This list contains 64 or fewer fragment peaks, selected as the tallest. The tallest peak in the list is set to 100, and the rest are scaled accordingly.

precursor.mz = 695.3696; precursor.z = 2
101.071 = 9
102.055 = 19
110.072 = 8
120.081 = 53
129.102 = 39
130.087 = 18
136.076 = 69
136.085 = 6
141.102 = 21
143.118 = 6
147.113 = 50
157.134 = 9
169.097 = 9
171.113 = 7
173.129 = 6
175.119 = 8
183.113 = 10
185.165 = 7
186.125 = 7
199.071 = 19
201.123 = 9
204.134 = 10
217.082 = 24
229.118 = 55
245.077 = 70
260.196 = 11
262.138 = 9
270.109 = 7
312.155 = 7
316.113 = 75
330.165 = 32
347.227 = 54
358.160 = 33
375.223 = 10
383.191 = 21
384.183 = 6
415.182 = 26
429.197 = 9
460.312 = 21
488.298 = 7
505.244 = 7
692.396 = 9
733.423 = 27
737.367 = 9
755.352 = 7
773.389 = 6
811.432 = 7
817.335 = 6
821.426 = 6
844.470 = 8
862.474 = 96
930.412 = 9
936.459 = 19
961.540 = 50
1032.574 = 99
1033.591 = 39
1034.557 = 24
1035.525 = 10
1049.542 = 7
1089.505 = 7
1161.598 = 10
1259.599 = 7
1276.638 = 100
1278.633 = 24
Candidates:
  IN(deam)EAVEC(cam)LLSLK | 99%
Formula: C60H104N14O21S | Calculated mass: 1388.7221 Da | Precursor error: +1.8 ppm | Matched intensity: 65% | Bonds covered: 11 of 11 | Taxon: Homo sapiens | Order taken from the database: none
Labelled peaks: 102.055 [immonium E], 129.102 [y1-H2O], 130.087 [y1-NH3], 143.118 [internal AV-CO], 147.113 [y1], 171.113 [internal AV], 201.123 [a2], 217.082 [internal N(deam)E-CO], 229.118 [b2], 245.077 [internal N(deam)E], 260.196 [y2], 316.113 [internal N(deam)EA], 330.165 [a3], 347.227 [y3], 358.160 [b3], 415.182 [internal N(deam)EAV], 429.197 [b4], 460.312 [y4], 733.423 [y6], 817.335 [b7], 844.470 [y7-H2O], 862.474 [y7], 930.412 [b8], 961.540 [y8], 1032.574 [y9], 1259.599 [y11-NH3], 1276.638 [y11]

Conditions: Species sampled: Homo sapiens. The sample: run type: fraction series; strain: MHCC97H; material: cells; health: hepatocellular carcinoma; method: Q Exactive, data-dependent LC-MS/MS; fraction: fraction 8. The method of fragmentation was HCD.